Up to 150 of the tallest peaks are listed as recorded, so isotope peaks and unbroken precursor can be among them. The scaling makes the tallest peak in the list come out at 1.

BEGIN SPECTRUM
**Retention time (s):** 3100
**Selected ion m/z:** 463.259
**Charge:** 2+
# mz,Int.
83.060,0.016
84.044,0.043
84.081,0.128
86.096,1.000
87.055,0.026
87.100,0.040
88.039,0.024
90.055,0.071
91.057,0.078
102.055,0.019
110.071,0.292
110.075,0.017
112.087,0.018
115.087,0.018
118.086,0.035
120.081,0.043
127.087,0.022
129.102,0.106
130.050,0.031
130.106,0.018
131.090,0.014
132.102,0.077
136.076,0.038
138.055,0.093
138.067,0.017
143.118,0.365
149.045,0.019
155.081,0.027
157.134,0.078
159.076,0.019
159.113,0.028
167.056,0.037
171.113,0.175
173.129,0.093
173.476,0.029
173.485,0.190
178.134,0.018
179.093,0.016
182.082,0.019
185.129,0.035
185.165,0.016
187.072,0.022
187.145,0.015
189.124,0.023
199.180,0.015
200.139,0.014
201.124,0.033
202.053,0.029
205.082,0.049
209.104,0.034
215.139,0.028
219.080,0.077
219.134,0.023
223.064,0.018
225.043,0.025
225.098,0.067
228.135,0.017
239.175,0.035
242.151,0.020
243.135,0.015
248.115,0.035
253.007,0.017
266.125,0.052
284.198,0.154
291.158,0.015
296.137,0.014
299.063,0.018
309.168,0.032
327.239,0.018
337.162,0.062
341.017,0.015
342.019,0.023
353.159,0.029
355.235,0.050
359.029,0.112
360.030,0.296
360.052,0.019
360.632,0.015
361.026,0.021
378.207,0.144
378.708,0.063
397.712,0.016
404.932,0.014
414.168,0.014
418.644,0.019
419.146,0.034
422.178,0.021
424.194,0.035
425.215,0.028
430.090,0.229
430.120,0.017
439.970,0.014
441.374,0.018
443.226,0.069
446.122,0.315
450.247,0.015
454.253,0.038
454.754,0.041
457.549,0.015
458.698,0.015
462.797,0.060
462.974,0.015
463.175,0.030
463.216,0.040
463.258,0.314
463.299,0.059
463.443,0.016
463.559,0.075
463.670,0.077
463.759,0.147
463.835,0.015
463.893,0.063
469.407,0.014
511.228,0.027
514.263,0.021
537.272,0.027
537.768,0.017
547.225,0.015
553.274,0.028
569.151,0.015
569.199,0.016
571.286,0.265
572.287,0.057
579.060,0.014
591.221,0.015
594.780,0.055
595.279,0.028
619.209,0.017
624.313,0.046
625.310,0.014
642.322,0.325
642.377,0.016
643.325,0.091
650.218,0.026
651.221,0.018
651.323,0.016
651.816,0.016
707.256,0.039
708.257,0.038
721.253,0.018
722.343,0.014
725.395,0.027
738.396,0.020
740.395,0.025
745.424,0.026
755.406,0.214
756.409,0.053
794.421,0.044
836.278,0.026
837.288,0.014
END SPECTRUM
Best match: GLLAGAHSSL - very strong, 99%
Modifications: none
Calculated mass: 924.5029 Da
Source protein: 5'-3' exonuclease PLD3 (PLD3, Q8IV08)
Residues the ladder does not order: G1-L2, H7-S8
Matched peaks: 86.10 imm L/I, 143.12 a2, 642.32 y7, 463.26 parent++, 110.07 imm H, 571.29 y6, 755.41 y8, 171.11 b2, 284.20 b3, 378.21 y8++, 643.33 y7 13C, 157.13 internal LA-CO, 132.10 y1, 443.23 y4, 225.10 internal HS, 378.71 y8++ 13C, 337.16 internal AGAH, 572.29 y6 13C, 756.41 y8 13C, 266.13 internal GAH, 355.24 b4, 624.31 y7-H2O, 794.42 b9, 454.75 parent-H2O++ 13C, 87.10 imm L/I 13C, 454.25 parent-H2O++, 185.13 internal LA, 209.10 internal AH, 201.12 y2-H2O, 353.16 internal GAHS, 425.22 y4-H2O, 553.27 y6-H2O, 219.13 y2, 514.26 y5, 242.15 internal LAG, 327.24 a4, 397.71 b9++, 296.14 internal AHS, 625.31 y7-H2O 13C

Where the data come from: The sample was taken from Homo sapiens. No protease was used to prepare these peptides. Which instrument and fragmentation? Orbitrap Fusion and HCD.